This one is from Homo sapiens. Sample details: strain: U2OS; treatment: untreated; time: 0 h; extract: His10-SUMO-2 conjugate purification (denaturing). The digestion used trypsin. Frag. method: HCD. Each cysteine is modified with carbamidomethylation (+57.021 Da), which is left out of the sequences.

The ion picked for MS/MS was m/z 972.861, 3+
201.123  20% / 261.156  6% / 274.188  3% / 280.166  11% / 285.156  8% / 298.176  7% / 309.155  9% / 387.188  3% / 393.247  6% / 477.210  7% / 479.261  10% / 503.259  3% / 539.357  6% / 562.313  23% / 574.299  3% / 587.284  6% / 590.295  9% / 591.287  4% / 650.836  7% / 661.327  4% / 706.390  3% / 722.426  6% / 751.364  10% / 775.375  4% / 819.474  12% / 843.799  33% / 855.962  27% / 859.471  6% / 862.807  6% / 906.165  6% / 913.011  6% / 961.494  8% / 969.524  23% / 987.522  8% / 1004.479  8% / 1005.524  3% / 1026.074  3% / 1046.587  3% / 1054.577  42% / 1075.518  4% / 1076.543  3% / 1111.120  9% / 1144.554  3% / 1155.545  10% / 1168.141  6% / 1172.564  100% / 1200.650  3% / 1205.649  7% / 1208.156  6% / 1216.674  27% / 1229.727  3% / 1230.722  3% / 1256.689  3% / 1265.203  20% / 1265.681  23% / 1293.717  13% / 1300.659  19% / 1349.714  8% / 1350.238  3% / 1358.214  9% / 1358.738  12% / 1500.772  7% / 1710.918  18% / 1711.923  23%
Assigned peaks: y2 (261.156), y4 (503.259), y5 (574.299), y6 (661.327), y7 (775.375), y9 (1004.479), y10 (1075.518), y11 (1172.564), y12 (1300.659), y12++ (650.836), y14 (1500.772), y16 (1710.918), y16++ (855.962), y18++ (969.524), y19++ (1026.074), y20++ (1054.577), y21++ (1111.120), y22++ (1168.141), y23++ (1216.674), y24++ (1265.203), y25++ (1293.717), y25+++ (862.807), y26++ (1358.214), b2 (201.123), b4 (387.188), b12 (1205.649), y11-NH3 (1155.545), y23-NH3++ (1208.156), y24-NH3++ (1256.689), y26-NH3++ (1349.714), b10-NH3 (961.494), int PLS-H2O (280.166), int NLG (285.156), int PLS (298.176), int PPN (309.155), int PPNLG (479.261), int PLSIK (539.357), y16 iso1 (1711.923)
Call: SIEGPPNLGINLPLSIKPATQNSANQNK as its M+1 isotope [high, 90%]
Modified residues: none
Calculated mass: 2914.5512 Da
Intensity explained: 71%
Bond coverage: 20 of 27
Protein: Zinc finger protein 532 (ZNF532, Q9HCE3)
Protein positions: 964-991
Organism: Homo sapiens